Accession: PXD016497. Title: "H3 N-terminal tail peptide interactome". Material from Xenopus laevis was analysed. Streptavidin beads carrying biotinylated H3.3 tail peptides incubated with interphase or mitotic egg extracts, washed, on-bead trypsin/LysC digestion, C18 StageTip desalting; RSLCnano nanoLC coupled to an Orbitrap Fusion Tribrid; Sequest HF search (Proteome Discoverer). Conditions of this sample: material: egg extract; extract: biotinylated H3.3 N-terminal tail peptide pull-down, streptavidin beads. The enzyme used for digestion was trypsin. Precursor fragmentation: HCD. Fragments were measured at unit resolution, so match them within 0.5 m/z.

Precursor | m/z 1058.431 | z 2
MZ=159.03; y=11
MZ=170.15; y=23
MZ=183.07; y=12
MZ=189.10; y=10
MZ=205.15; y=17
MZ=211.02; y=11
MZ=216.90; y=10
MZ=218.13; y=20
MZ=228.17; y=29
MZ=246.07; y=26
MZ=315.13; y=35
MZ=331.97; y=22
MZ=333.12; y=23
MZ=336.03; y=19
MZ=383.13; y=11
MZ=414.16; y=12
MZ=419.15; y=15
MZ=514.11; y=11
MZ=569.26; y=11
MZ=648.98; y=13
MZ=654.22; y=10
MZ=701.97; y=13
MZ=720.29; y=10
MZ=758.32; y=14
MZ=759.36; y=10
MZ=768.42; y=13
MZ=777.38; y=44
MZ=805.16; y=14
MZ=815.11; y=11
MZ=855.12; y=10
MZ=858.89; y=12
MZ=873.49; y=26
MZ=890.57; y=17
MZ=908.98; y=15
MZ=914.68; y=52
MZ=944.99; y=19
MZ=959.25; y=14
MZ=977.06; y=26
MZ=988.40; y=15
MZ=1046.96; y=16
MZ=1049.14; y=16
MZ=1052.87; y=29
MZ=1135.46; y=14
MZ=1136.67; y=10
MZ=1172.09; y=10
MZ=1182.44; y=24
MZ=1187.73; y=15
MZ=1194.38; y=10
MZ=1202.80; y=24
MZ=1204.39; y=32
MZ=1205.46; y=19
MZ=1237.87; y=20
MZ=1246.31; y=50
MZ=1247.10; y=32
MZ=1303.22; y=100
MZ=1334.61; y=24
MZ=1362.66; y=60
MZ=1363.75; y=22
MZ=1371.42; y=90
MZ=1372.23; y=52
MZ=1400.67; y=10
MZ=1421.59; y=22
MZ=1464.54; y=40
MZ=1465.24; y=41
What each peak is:
y1 +W 205.15
y2 +M 336.03
y14++ 815.11
y16++ +PY 944.99
b2 +LN 228.17
b6 758.32
b7 +D 873.49
b8 +D 988.40
b10 +TD 1204.39
b12 +SA 1362.66
b2-NH3 211.02
immonium W 159.03
b10 13C 1205.46
b12 13C 1363.75
Peptide matches:
  LNPYRNDDTDSASTDDMW | confident
Modified residues: none
Formula: C87H126N24O36S
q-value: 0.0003
Precursor neutral mass: 2114.847 Da